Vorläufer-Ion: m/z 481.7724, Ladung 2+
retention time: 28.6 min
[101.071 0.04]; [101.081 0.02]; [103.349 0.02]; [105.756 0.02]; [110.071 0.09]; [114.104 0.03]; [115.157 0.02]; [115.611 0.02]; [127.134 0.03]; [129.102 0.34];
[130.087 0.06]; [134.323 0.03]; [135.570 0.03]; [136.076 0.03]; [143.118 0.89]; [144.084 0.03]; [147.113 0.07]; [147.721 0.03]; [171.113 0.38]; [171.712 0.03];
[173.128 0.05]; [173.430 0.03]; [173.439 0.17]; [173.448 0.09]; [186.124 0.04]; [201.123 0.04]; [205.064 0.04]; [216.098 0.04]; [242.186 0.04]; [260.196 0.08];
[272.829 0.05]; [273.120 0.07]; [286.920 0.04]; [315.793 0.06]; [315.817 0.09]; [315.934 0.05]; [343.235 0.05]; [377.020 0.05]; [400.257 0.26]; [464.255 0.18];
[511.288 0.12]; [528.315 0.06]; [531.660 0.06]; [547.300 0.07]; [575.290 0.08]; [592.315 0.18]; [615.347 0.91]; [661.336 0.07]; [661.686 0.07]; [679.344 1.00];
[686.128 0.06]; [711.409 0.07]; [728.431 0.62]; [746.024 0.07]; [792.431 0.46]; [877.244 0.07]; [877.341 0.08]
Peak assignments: y1 +K at 147.11 | y2 +L at 260.20 | y4 +GM[Oxidation] at 464.26 | y5 +Q at 592.32 | y6 +S at 679.34 | y7 +I at 792.43 | b2 +AV at 171.11 | y1-H2O at 129.10 | y1-NH3 at 130.09 | y2-H2O at 242.19 | y3-CH4SO at 343.24 | y4-CH4SO at 400.26 | y5-CH4SO at 528.32 | y5-NH3 at 575.29 | y6-CH4SO at 615.35 | y6-H2O at 661.34 | y7-CH4SO at 728.43 | a2 at 143.12 | IS-CO internal at 173.13 | IS internal at 201.12 | GM[Oxidation] internal at 205.06 | SQ internal at 216.10 | SQG internal at 273.12 | Imm-Q at 101.07
Top hit: AVISQGM[Oxidation]LK
How sure: near certain, 99%
Modifications: oxidation on M7
Molecular formula: C41H75N11O13S
Calculated monoisotopic mass: 961.5267 Da
Precursor error: +3.7 ppm
Matched intensity: 77%
Bonds covered: 6 of 8
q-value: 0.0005
Neutral mass: 961.530 Da
Residues whose order the peaks leave open: A1-V2, G6-M7

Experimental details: The origin of the sample is Homo sapiens. No digest: the peptides were measured without adding a protease. Measured on Orbitrap Fusion.